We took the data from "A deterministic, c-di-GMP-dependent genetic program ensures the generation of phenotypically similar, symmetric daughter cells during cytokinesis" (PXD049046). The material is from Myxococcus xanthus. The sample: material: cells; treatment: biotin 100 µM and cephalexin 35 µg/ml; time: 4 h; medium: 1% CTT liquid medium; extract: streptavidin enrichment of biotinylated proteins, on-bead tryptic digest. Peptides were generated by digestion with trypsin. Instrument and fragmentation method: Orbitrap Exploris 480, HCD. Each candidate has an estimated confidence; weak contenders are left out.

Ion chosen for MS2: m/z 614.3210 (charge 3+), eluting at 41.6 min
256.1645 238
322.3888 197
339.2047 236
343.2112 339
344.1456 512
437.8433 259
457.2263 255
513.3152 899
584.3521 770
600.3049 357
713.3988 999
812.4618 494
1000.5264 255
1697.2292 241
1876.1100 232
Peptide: DVELAALEGMVEAGLAPR 0.90
Calculated monoisotopic mass: 1839.9400 Da; Mass error: +0.6 ppm; Intensity explained: 80%; Bond coverage: 8 of 17
Assignments: 256.16 [internal-LAA]; 339.20 [internal-GLAP]; 343.21 [y3]; 344.15 [b3]; 457.23 [b4]; 513.32 [y5]; 584.35 [y6]; 713.40 [y7]; 812.46 [y8]; 1000.53 [y10]